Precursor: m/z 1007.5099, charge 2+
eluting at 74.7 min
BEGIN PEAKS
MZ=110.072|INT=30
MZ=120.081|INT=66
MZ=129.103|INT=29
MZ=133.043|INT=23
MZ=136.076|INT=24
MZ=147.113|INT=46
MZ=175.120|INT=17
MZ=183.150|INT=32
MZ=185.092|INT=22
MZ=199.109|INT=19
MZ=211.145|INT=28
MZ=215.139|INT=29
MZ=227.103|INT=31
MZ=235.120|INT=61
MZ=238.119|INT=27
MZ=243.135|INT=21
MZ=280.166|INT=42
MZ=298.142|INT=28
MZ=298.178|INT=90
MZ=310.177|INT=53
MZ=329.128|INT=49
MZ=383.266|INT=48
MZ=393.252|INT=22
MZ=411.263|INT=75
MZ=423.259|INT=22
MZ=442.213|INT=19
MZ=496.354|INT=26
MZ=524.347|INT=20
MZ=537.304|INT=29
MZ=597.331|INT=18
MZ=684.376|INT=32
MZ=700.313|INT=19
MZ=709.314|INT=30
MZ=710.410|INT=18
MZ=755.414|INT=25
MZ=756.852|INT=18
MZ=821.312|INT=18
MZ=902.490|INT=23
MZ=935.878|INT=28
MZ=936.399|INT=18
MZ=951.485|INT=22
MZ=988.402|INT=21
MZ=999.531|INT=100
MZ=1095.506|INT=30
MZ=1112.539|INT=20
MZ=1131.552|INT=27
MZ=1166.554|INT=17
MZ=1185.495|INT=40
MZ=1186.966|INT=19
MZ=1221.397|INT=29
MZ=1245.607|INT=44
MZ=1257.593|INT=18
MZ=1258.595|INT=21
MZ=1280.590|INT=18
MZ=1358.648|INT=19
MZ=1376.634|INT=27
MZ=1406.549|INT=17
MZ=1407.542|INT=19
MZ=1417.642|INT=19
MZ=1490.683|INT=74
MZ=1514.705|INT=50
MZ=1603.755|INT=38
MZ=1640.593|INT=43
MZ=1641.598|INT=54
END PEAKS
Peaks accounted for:
  147.113 y1 +K
  310.177 y2 +Y
  423.259 y3 +L
  537.304 y4 +N
  684.376 y5 +F
  755.414 y6 +A
  902.490 y7 +F
  1131.552 y9 +ND
  1245.607 y10 +N
  1376.634 y11 +M
  1490.683 y12 +N
  1603.755 y13 +I
  211.145 b2 +LP
  298.178 b3 +S
  411.263 b4 +L
  524.347 b5 +I
  1112.539 b10
  129.103 y1-18
  280.166 b3-18
  393.252 b4-18
  1095.506 b10-17
  183.150 a2
  383.266 a4
  496.354 a5
  185.092 int PS
  120.081 immonium F
  136.076 immonium Y
Possible sequences:
1) LPSLINMNNDFAFNLYK (99%)
PTMs: none
Monoisotopic mass: 2013.0030 Da
Precursor error: +1.1 ppm
Share of listed intensity explained: 49%
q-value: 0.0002
From protein: Thyroxine-binding globulin (wu:fb66f08, A0A8M1NHL5)
Protein's organism: Danio rerio
Stretches of unproven order: L1-P2, N9-D10

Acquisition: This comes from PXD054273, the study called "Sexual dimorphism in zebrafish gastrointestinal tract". The sample under study is from Danio rerio. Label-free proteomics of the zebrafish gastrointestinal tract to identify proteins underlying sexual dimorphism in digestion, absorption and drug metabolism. Sample details: material: gastrointestinal tract. Enzyme: trypsin. For these measurements the instrument was Q Exactive HF and fragmentation was done by HCD.